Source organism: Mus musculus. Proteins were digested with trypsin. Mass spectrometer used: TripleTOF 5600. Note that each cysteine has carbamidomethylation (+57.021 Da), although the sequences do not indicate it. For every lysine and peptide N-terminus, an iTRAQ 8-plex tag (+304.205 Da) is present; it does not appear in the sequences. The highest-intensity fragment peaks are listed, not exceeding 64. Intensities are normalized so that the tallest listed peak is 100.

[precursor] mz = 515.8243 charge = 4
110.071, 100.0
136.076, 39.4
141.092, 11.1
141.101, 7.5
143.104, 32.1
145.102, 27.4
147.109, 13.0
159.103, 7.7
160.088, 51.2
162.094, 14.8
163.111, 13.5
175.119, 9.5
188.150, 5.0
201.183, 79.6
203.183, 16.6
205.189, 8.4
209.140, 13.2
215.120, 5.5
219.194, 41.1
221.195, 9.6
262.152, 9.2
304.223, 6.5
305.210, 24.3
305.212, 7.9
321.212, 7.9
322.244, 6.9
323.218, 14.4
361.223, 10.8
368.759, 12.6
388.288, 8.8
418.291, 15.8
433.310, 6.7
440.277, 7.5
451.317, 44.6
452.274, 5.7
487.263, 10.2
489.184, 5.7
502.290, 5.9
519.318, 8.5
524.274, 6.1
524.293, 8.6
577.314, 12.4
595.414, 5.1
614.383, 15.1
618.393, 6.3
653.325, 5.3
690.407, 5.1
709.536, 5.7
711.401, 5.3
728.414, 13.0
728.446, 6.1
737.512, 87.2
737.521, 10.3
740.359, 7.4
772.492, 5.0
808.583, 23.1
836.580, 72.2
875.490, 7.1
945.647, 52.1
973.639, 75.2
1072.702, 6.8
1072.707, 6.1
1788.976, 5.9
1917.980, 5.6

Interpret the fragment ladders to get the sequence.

The neutral mass is 2059.268 Da for the 4+ precursor at m/z 515.8243.

y series read C-terminus first; origin at water plus a proton (19.018):
y1 451.317: +432.299 = K(+304.21)
y2 614.383: +163.066 = Y
y4 875.490: +261.107 = a gap consistent with F + N
The last y ion falls 1184.79 short of MH+, which corresponds to residues left unassigned

b ladder, starting at 1.007 for a proton, read from the N-terminus:
b1 737.512: +736.505 = K(+304.21) with the terminal +304.21
b2 836.580: +99.068 = V
b3 973.639: +137.059 = H
b4 1072.707: +99.068 = V

Given the precursor mass, the b ion at 1072.707 and the y ion at 875.490 break bonds that are 113.09 apart: L/I

Sequence with mass gaps: KVHVL(261.107 Da)YK. Read L as L or I.

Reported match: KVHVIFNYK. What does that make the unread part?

FN weighs 261.111, for the gap of 261.107.
Calculated mass 2059.271 Da; observed 2059.268 Da.

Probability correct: 0.99
Peak identities: imm H 110.071, imm Y 136.076, intact tag 305.212, y(1)-H2O 433.310, y(1) 451.317, y(2) 614.383, y(3)-NH3 711.401, b(1) 737.512, a(2) 808.583, b(2) 836.580, y(4) 875.490, a(3) 945.647, b(3) 973.639, b(4) 1072.707